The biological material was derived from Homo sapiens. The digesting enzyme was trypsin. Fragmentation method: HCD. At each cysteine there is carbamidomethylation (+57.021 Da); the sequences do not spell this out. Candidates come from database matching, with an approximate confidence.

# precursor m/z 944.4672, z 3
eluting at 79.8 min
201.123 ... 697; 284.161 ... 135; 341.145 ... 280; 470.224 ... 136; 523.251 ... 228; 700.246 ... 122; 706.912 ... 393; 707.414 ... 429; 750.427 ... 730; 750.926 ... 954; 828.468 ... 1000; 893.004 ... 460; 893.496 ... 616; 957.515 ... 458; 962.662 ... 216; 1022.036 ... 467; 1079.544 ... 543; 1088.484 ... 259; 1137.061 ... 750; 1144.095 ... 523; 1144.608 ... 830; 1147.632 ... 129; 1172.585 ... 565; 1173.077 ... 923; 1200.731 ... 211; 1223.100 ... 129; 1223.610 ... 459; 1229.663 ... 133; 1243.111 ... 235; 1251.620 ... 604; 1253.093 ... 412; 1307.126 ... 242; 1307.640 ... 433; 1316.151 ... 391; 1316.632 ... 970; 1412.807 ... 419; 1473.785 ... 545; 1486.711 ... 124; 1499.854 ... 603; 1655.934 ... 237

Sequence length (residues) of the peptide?
27 residues in total.

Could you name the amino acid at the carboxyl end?
It is lysine (K).

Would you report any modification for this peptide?
No, there is none to report.

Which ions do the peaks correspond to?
{"y11": 1200.731, "y13": 1412.807, "y13++": 706.912, "y14": 1499.854, "y14++": 750.427, "y16": 1655.934, "y16++": 828.468, "y17++": 893.004, "y18++": 957.515, "y19++": 1022.036, "y20++": 1079.544, "y21++": 1137.061, "y22++": 1172.585, "y23++": 1223.100, "y24++": 1251.620, "y25++": 1316.151, "b2": 201.123, "y24-NH3++": 1243.111, "y25-H2O++": 1307.126, "y25-NH3++": 1307.640, "b5-H2O": 470.224, "VSP internal": 284.161, "y13++ 13C": 707.414, "y14++ 13C": 750.926, "y22++ 13C": 1173.077}

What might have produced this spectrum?
1. SIEGTADDEEEGVSPDTAIRSGLELLK [0.99]

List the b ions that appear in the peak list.
b2.